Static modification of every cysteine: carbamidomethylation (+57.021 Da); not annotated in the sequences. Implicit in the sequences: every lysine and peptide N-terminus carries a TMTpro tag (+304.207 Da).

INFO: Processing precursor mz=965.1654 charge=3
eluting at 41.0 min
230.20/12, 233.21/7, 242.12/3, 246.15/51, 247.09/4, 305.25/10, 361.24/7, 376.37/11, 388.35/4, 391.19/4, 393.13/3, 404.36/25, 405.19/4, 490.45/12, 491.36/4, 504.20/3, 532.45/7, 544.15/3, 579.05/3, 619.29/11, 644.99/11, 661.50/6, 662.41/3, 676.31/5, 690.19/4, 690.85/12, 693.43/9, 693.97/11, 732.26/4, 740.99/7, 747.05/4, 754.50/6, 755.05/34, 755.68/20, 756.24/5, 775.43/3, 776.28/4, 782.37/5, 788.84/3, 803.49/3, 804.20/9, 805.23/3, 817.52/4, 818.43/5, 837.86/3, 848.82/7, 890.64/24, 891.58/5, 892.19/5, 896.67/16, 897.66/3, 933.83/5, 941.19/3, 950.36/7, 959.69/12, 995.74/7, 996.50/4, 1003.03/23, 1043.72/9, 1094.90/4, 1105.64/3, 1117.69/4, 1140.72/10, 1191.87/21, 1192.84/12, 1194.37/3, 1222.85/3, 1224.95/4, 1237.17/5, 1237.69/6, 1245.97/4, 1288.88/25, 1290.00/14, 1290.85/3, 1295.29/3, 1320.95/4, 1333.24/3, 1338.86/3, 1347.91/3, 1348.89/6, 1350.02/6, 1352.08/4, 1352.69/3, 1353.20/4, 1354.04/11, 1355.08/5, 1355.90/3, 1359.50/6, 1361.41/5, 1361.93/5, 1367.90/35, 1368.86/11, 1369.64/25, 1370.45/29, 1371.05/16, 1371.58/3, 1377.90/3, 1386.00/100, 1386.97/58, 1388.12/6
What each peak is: y4 = 490.45, y5 = 619.29, y7 = 896.67, y8 = 995.74, y10 = 1191.87, y11 = 1288.88, y11(2+) = 644.99, y12 = 1386.00, y12(2+) = 693.43, y19(2+) = 1245.97, b1 = 404.36, b2 = 532.45, b3 = 661.50, b5 = 890.64, b7(2+) = 690.85, b8(2+) = 755.05, b12(2+) = 950.36, a1 = 376.37, b1 13C = 405.19, y4 13C = 491.36, b3 13C = 662.41, b5 13C = 891.58, y7 13C = 897.66, y10 13C = 1192.84, y11 13C = 1290.00, y12 13C = 1386.97
Leading candidate: VQENDGKEPPPVVNYEEDAR 99%
PTMs: only the fixed ones | Elemental formula: C113[13C]14H199N29[15N]4O43 | Theoretical neutral mass: 2892.4751 Da | Error: -0.2 ppm | Share of listed intensity explained: 45% | Cleavages seen: 12 of 19 | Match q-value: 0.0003 | Protein's organism: Mus musculus | Observed mass: 2892.474 Da | Order taken from the database: N4-D5, G6-K7, P11-V12, N14-Y15, E17-R20

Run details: Derived from Mus musculus. Conditions of this sample: material: cerebellum; tmt mix: wild type and Fmr1 knockout. Protease for the digest: trypsin. Which instrument and fragmentation? Orbitrap Eclipse and HCD. Fragment masses are of low resolution, good to about 0.5 m/z.